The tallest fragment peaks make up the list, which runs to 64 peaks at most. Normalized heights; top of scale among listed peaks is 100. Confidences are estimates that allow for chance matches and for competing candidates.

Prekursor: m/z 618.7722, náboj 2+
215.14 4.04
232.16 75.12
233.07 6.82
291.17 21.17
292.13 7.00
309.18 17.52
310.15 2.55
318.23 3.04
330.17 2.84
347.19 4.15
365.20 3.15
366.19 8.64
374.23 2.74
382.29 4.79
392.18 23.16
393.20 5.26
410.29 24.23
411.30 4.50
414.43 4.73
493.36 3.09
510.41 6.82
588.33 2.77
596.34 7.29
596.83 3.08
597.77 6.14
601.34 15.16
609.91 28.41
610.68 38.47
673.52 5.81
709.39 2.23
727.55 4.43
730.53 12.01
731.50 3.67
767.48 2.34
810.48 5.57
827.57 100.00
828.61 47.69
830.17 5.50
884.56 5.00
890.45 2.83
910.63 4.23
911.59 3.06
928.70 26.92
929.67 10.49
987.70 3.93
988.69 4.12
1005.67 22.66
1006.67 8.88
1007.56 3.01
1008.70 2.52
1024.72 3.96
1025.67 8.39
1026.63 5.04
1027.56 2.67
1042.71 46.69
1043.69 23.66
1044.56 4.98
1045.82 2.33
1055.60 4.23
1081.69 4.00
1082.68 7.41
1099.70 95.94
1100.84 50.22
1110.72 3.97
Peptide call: HGNTPGYYDGR, 99%
Modifications: none
Elemental formula: C53H73N17O18
Calculated monoisotopic mass: 1235.5319 Da
Precursor mass error: -1.7 ppm
Explained intensity: 82%
Cleavages seen: 9 of 10
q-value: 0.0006
Precursor neutral mass: 1235.530 Da
Peptide ends: one end was not made by the enzyme
Ions assigned: 232.16 y2, 291.17 b3-H2O, 309.18 b3, 347.19 y3, 382.29 a4, 392.18 b4-H2O, 410.29 b4, 411.30 b4+i, 414.43 y7²⁺, 493.36 y4-NH3, 510.41 y4, 609.91 precursor-H2O²⁺, 673.52 y5, 709.39 b7-H2O, 727.55 b7, 730.53 y6, 731.50 y6+i, 810.48 y7-NH3, 827.57 y7, 828.61 y7+i, 890.45 b8, 910.63 y8-H2O, 928.70 y8, 929.67 y8+i, 987.70 b9-H2O, 988.69 b9-NH3, 1005.67 b9, 1006.67 b9+i, 1024.72 y9-H2O, 1025.67 y9-NH3, 1026.63 y9-NH3+i, 1042.71 y9, 1043.69 y9+i, 1081.69 y10-H2O, 1082.68 y10-NH3, 1099.70 y10, 1100.84 y10+i

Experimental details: Biological source: Arabidopsis thaliana. Recorded for this sample: genotype: DCS4 overexpression (Flag tag); treatment: immunoprecipitation bait DCS4 (Flag tag). Protein cleavage by trypsin. The instrument in this experiment was Orbitrap Fusion; ions were fragmented by HCD. Expect fragment mass errors of up to 0.5 m/z.